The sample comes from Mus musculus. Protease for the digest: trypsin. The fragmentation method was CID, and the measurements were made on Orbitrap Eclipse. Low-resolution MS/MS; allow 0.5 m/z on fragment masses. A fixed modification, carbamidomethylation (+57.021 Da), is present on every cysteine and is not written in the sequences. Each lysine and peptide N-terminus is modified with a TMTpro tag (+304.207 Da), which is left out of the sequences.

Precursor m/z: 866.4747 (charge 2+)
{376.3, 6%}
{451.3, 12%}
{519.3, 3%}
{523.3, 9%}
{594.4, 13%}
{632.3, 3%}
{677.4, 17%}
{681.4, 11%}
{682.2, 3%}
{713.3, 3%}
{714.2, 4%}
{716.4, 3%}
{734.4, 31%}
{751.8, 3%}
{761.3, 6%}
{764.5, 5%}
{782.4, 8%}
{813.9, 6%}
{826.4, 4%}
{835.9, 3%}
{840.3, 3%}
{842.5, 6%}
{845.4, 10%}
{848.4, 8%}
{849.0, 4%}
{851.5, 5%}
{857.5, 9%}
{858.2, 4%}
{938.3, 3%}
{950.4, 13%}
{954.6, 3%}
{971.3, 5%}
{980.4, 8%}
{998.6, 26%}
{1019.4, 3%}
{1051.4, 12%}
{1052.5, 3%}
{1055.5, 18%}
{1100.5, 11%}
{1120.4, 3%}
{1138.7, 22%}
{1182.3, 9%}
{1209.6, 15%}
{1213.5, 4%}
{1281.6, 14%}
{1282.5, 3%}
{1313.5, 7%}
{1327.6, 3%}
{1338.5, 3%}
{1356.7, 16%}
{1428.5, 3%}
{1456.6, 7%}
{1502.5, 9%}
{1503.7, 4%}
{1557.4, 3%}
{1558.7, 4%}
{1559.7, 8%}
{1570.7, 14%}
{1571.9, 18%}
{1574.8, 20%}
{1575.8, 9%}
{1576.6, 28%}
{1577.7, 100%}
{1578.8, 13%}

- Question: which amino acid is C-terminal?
  Lysine, symbol K.

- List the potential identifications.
  AFASTSEGPEK
How sure: confident

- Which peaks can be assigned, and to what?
  734.4 y4 | 998.6 b7 | 1138.7 y8 | 1055.5 b8 | 677.4 y3 | 1356.7 y10 | 1209.6 y9 | 1281.6 b10 | 594.4 b3 | 950.4 y6 | 1051.4 y7 | 451.3 y1 | 681.4 b4 | 857.5 precursor-18^2 | 523.3 b2 | 782.4 b5 | 376.3 b1 | 851.5 b6-18 | 764.5 b5-18 | 1282.5 b10 iso1 | 1052.5 y7 iso1 | 716.4 y4-18

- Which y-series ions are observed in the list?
  y1, y3, y4, y6, y7, y8, y9 and y10.

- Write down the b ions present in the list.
  b1, b2, b3, b4, b5, b7, b8 and b10.

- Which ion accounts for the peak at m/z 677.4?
  That peak, m/z 677.4, is y3: the last 3 residues (PEK), charge 1+.

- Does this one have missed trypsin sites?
  No site was missed.